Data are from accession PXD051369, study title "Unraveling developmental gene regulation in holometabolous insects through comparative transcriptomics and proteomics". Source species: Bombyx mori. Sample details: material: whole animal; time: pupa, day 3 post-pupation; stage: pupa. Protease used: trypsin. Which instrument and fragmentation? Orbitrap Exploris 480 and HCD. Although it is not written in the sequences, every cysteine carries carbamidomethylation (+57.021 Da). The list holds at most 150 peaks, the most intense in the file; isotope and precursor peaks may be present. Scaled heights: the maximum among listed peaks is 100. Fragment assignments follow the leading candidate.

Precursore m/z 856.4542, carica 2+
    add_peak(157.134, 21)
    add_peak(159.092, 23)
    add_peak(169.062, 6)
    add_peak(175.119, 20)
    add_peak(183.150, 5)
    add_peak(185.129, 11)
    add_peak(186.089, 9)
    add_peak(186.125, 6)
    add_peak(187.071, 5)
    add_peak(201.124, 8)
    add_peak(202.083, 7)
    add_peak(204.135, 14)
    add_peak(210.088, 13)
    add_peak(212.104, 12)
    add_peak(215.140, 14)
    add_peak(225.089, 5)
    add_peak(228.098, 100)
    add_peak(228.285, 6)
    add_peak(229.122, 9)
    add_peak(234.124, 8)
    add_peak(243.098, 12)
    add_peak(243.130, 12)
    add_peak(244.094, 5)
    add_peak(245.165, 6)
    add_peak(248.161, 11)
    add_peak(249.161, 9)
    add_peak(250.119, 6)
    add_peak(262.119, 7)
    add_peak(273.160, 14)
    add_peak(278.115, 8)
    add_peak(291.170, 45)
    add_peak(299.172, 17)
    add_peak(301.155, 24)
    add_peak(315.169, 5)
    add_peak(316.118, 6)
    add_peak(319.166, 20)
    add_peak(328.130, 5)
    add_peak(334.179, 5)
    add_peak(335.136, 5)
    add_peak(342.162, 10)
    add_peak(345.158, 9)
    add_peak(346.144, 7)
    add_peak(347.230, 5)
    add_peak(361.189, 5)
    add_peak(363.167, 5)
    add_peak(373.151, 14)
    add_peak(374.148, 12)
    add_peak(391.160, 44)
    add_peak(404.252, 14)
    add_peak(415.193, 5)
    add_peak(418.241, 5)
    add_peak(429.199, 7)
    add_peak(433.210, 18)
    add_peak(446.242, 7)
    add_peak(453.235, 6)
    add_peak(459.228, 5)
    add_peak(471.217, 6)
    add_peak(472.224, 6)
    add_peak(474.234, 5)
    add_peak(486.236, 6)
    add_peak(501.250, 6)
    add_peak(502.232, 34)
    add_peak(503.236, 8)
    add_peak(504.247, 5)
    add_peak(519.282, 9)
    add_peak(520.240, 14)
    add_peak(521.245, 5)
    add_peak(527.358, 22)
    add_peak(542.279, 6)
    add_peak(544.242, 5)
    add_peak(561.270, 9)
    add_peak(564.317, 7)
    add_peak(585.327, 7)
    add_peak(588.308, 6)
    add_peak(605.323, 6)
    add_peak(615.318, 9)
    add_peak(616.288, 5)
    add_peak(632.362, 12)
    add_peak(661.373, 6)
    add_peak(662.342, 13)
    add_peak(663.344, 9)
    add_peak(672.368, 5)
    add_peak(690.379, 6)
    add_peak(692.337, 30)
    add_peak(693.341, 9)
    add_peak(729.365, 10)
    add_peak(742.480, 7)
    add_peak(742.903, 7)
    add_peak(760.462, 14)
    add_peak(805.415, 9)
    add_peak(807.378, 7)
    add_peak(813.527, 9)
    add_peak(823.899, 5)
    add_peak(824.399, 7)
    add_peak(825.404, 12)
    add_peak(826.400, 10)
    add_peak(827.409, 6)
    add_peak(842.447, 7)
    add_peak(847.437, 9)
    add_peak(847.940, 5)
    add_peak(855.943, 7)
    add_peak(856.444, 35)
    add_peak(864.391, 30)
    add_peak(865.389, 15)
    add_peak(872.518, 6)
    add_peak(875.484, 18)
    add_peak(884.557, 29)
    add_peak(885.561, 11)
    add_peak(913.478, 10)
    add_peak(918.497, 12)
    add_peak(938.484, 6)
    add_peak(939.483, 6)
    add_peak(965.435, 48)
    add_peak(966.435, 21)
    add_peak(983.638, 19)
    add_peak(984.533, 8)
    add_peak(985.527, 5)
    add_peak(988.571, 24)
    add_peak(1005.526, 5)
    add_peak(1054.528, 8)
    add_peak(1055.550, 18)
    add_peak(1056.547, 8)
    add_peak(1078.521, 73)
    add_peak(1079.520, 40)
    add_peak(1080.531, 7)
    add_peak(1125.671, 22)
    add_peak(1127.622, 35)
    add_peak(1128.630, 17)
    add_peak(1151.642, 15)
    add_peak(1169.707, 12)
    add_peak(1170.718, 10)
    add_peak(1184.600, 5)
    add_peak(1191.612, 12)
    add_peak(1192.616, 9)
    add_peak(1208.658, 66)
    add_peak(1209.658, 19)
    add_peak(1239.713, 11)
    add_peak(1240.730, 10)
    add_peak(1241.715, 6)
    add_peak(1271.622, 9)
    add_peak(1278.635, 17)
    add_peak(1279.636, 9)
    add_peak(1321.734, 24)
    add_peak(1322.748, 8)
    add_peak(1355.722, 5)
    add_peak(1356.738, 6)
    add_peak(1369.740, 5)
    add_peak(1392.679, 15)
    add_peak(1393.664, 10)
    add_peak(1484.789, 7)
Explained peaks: y2 +GK at 204.135, y3 +S at 291.170, y4 +L at 404.252, y5 +D at 519.282, y6 +L at 632.362, y7 +K at 760.462, y8 +D at 875.484, y9 +I at 988.571, y10 +Y at 1151.642, y11 +G at 1208.658, y12 +L at 1321.734, y12++ at 661.373, y13 +Y at 1484.789, y13++ at 742.903, b2 +[+42.0106]-AN at 228.098, b3 +Y at 391.160, b4 +L at 504.247, b5 +G at 561.270, y2-H2O at 186.125, y3-H2O at 273.160, y11-NH3 at 1191.612, b2-H2O at 210.088, b3-H2O at 373.151, b4-H2O at 486.236, b5-NH3 at 544.242, b10-H2O++ at 588.308, a3 at 363.167, precursor-H2O++ at 847.437, internal YLG at 334.179, precursor-H2O++ isotope at 847.940, y11-NH3 isotope at 1192.616, y11 isotope at 1209.658, y12 isotope at 1322.748
Call: [+42.0106]-ANYLGYIDKLDLSGK
Match probability: 80%